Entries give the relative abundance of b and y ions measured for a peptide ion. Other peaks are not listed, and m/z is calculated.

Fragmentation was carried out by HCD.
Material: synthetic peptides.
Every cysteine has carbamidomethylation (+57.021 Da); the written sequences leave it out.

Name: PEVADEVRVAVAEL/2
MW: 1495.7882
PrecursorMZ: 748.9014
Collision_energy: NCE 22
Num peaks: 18
227.103 26 b2
261.145 10 y2
326.171 14 b3
332.182 23 y3
397.208 9 b4
431.250 10 y4
502.287 7 y5
512.235 8 b5
583.314 30 b11^2+
618.833 26 b12^2+
683.354 100 b13^2+
757.457 10 y7
1066.553 14 b10
1100.595 11 y10
1165.621 26 b11
1171.632 8 y11
1236.658 12 b12
1270.700 13 y12

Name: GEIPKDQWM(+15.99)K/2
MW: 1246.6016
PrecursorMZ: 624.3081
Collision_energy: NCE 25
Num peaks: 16
147.113 5 y1
187.071 18 b2
294.148 4 y2
300.155 12 b3
474.734 100 y7^2+
480.228 2 y3
531.276 28 y8^2+
608.286 6 y4
640.330 7 b6
723.313 5 y5
768.389 2 b7
851.408 3 y6
948.461 49 y7
954.468 2 b8
1061.545 2 y8
1101.503 2 b9

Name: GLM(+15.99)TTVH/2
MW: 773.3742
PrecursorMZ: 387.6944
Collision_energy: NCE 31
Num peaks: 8
156.077 100 y1
171.113 19 b2
255.145 27 y2
302.642 1 y5^2+
318.148 3 b3
356.193 16 y3
457.241 19 y4
604.276 22 y5

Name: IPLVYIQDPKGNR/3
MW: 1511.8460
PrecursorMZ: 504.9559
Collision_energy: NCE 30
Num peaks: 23
175.119 3 y1
211.144 51 b2
286.169 100 y5^2+
289.162 1 y2
324.228 7 b3
343.683 1 y6^2+
346.183 14 y3
407.712 6 y7^2+
423.297 5 b4
464.254 20 y8^2+
474.278 12 y4
545.786 70 y9^2+
571.331 37 y5
586.360 9 b5
595.320 86 y10^2+
651.862 45 y11^2+
686.358 12 y6
700.388 25 y12^2+
814.417 19 y7
927.501 12 y8
942.529 4 b8
1090.564 9 y9
1189.632 1 y10

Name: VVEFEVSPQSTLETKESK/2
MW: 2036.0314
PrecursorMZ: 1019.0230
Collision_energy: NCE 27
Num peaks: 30
199.144 15 b2
234.145 12 y2
328.187 23 b3
363.187 8 y3
475.255 12 b4
491.282 12 y4
592.330 15 y5
604.298 50 b5
624.328 8 y11^2+
667.844 8 y12^2+
703.366 23 b6
717.378 8 y13^2+
721.373 12 y6
781.899 4 y14^2+
790.398 12 b7
834.457 8 y7
855.433 23 y15^2+
919.955 27 y16^2+
935.504 8 y8
969.489 4 y17^2+
1022.536 12 y9
1150.595 4 y10
1247.648 100 y11
1316.673 8 b12
1334.680 96 y12
1433.748 31 y13
1562.791 15 y14
1709.859 8 y15
1803.901 4 b16
1838.902 4 y16

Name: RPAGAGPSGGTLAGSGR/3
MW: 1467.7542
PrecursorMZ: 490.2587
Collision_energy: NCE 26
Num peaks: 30
175.119 2 y1
232.140 2 y2
254.161 2 b2
255.643 2 b6^2+
280.661 6 y6^2+
304.169 4 b7^2+
319.172 4 y3
325.198 1 b3
347.685 7 b8^2+
376.194 75 y4
382.220 1 b4
404.707 8 b10^2+
447.231 100 y5
453.257 8 b5
455.230 20 b11^2+
480.249 5 y11^2+
508.760 1 y12^2+
510.278 34 b6
511.773 15 b12^2+
547.291 9 b13^2+
560.315 30 y6
661.363 7 y7
694.363 12 b8
718.384 7 y8
751.385 8 b9
775.406 9 y9
808.406 11 b10
862.438 6 y10
909.454 24 b11
1022.538 2 b12

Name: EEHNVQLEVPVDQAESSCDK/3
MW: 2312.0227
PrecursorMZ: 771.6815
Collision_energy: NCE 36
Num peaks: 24
147.113 13 y1
259.092 2 b2
262.140 21 y2
369.164 16 b6^2+
396.151 29 b3
422.170 34 y3
425.706 8 b7^2+
490.228 5 b8^2+
509.202 38 y4
510.194 61 b4
596.234 75 y5
609.263 86 b5
618.264 42 y11^2+
725.277 57 y6
737.321 90 b6
796.314 62 y7
850.405 59 b7
924.373 27 y8
979.448 91 b8
1039.400 100 y9
1078.516 26 b9
1138.468 29 y10
1235.521 97 y11
1334.589 5 y12

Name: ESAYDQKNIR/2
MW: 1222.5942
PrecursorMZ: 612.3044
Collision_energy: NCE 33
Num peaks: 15
175.119 25 y1
217.082 9 b2
288.119 14 b3
288.203 15 y2
329.703 8 y5^2+
387.217 13 y6^2+
402.246 25 y3
468.749 38 y7^2+
504.267 48 y8^2+
530.341 34 y4
547.783 40 y9^2+
658.399 83 y5
773.426 100 y6
936.490 62 y7
1007.527 25 y8

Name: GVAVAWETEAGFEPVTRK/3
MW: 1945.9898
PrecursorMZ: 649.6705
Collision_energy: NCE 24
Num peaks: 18
157.097 17 b2
228.134 30 b3
300.695 1 y5^2+
327.203 11 b4
398.240 7 b5
502.780 1 y9^2+
567.301 2 y10^2+
584.319 2 b6
600.383 6 y5
617.825 8 y11^2+
682.346 18 y12^2+
729.425 2 y6
775.386 58 y13^2+
810.904 100 y14^2+
860.439 34 y15^2+
895.957 59 y16^2+
933.515 4 y8
1004.552 3 y9